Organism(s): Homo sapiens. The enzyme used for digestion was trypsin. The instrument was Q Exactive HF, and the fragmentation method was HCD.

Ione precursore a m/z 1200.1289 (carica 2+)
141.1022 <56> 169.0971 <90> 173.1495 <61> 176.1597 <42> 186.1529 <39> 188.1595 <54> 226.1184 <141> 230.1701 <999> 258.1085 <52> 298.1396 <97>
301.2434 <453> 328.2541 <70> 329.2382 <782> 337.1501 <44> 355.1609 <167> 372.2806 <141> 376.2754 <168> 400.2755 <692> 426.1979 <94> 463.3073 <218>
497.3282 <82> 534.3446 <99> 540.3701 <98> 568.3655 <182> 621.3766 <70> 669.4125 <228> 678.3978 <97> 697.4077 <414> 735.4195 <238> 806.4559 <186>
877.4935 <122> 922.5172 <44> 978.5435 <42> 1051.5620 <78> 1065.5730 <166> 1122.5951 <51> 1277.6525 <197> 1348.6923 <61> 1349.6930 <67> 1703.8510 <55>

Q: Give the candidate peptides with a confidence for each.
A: [+229.1629]-VAPAEPQEAPDSTAAGGSASK[+229.1629]
How sure: near certain, 99%

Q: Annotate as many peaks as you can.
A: 141.1022 -> int(AP-CO), 169.0971 -> int(AP), 226.1184 -> int(PQ), 230.1701 -> intact tag, 258.1085 -> int(QE), 298.1396 -> int(PAE), 301.2434 -> a1, 329.2382 -> b1, 337.1501 -> int(EPQ-H2O), 355.1609 -> int(EPQ), 372.2806 -> a2, 376.2754 -> y1, 400.2755 -> b2, 426.1979 -> int(AEPQ), 463.3073 -> y2, 497.3282 -> b3, 534.3446 -> y3, 540.3701 -> a4, 568.3655 -> b4, 621.3766 -> y4, 669.4125 -> a5, 678.3978 -> y5, 697.4077 -> b5, 735.4195 -> y6, 806.4559 -> y7, 877.4935 -> y8, 922.5172 -> b7, 978.5435 -> y9, 1051.5620 -> b8, 1065.5730 -> y10, 1122.5951 -> b9, 1277.6525 -> y12, 1348.6923 -> y13, 1349.6930 -> y13 iso1, 1703.8510 -> b16-H2O

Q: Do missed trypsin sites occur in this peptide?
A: Count: 0.

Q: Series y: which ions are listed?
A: y1, y2, y3, y4, y5, y6, y7, y8, y9, y10, y12 and y13.

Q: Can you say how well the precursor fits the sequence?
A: Calc. m/z 1200.1264, error +2.1 ppm.